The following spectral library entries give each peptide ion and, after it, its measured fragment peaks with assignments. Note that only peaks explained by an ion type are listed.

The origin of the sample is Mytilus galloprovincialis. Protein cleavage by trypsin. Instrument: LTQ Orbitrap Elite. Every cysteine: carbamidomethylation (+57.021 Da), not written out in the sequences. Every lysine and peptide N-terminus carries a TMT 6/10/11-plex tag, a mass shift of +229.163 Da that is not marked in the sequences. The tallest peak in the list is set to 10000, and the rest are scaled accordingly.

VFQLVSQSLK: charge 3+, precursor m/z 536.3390
> 101.071 659 immonium Q
> 120.081 511 immonium F
> 187.109 157 internal-VS
> 216.099 452 internal-SQ
> 230.171 2598 cleaved tag
> 276.137 130 internal-FQ
> 301.246 1268 a1
> 329.240 2473 b1
> 376.278 3311 y1
> 448.316 334 a2
> 476.310 4412 b2
> 489.363 971 y2
> 558.386 521 y3-H2O
> 604.370 10000 b3
> 687.430 630 y4-NH3
> 689.456 1085 a4
> 704.452 257 y4
> 717.454 4705 b4
> 773.477 894 y5-H2O
> 791.489 1741 y5
> 816.524 754 b5
> 1100.638 289 b8-H2O
Confidence in the match: secure, 99%

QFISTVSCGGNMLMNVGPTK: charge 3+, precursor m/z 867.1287
> 120.082 2452 immonium F
> 230.172 10000 cleaved tag
> 358.232 915 b1
> 376.279 2783 y1
> 459.318 1183 y2-H2O
> 505.302 1589 b2
> 574.382 1752 y3
> 618.386 1559 b3
> 631.402 3438 y4
> 705.421 1134 b4
> 806.465 3013 b5
> 975.559 934 y7
> 992.563 2348 b7
Confidence in the match: secure, 99%

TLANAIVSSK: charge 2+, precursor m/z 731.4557
> 230.170 10000 cleaved tag
> 257.124 699 internal-ANA
> 299.171 443 internal-LAN
> 303.222 1557 a1
> 331.217 3493 b1
> 370.208 522 internal-LANA
> 376.275 1815 y1
> 416.306 869 a2
> 426.289 311 b2-H2O
> 444.301 2479 b2
> 463.307 992 y2
> 487.342 378 a3
> 515.338 1754 b3
> 550.338 1931 y3
> 629.380 2968 b4
> 649.408 2128 y4
> 672.423 1166 a5
> 700.417 3443 b5
> 762.491 683 y5
> 785.510 989 a6
> 796.468 251 b6-NH3
> 813.501 2253 b6
> 833.526 550 y6
> 912.572 1172 b7
> 999.594 519 b8
> 1018.604 654 y8
Confidence in the match: secure, 99%

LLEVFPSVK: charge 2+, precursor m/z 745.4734
> 120.080 1311 immonium F
> 230.170 10000 cleaved tag
> 315.259 1796 a1
> 343.254 2297 b1
> 376.276 1935 y1
> 456.338 1907 b2
> 557.385 609 a3
> 585.380 5059 b3
> 659.429 4556 y4
> 684.445 2460 b4
> 806.497 2474 y5
> 831.513 786 b5
> 905.554 989 y6
> 1034.601 1071 y7
> 1147.689 618 y8
Confidence in the match: secure, 99%

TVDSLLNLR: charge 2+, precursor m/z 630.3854
> 112.088 802 immonium R-NH3
> 175.120 8112 y1
> 230.172 8959 cleaved tag
> 271.178 1486 y2-NH3
> 298.141 822 internal-DSL-H2O
> 302.137 940 internal-VDS
> 303.225 1794 a1
> 316.152 1204 internal-DSL
> 331.220 3270 b1
> 341.220 546 internal-LLN
> 385.221 1507 y3-NH3
> 402.248 894 y3
> 430.288 1125 b2
> 515.333 819 y4
> 545.317 6985 b3
> 604.353 695 a4
> 614.338 1431 b4-H2O
> 628.418 876 y5
> 632.349 9433 b4
> 697.434 578 y6-H2O
> 715.450 10000 y6
> 717.438 3263 a5
> 727.422 950 b5-H2O
> 745.435 8514 b5
> 830.473 2015 y7
> 858.519 2735 b6
> 929.544 2103 y8
> 972.562 1095 b7
> 1259.760 5319 p
Confidence in the match: secure, 99%